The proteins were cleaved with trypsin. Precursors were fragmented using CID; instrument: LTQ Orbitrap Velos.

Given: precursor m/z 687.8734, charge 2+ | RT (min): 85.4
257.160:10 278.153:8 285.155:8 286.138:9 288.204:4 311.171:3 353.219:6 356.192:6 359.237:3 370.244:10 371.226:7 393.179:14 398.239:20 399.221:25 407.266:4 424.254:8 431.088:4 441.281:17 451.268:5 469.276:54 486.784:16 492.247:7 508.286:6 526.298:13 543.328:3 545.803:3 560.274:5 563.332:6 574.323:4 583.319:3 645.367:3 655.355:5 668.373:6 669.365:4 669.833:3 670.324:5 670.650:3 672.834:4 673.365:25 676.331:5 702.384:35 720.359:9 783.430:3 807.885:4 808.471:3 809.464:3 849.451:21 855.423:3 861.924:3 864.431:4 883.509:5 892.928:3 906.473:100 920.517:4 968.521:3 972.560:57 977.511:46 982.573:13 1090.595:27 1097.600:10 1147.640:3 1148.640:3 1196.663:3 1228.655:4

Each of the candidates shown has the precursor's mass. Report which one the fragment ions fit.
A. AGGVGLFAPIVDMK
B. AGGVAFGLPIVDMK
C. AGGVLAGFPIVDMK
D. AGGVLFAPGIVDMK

Best fit: C

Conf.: 0.99
What each peak is: 257.160: a4 | 278.153: y2 | 285.155: b4 | 370.244: a5 | 393.179: y3 | 398.239: b5 | 441.281: a6 | 451.268: b6-H2O | 469.276: b6 | 492.247: y4 | 508.286: b7-H2O | 526.298: b7 | 545.803: y10²⁺ | 645.367: a8 | 655.355: b8-H2O | 673.365: b8 | 702.384: y6 | 849.451: y7 | 883.509: b10 | 906.473: y8 | 977.511: y9 | 982.573: b11 | 1090.595: y10 | 1097.600: b12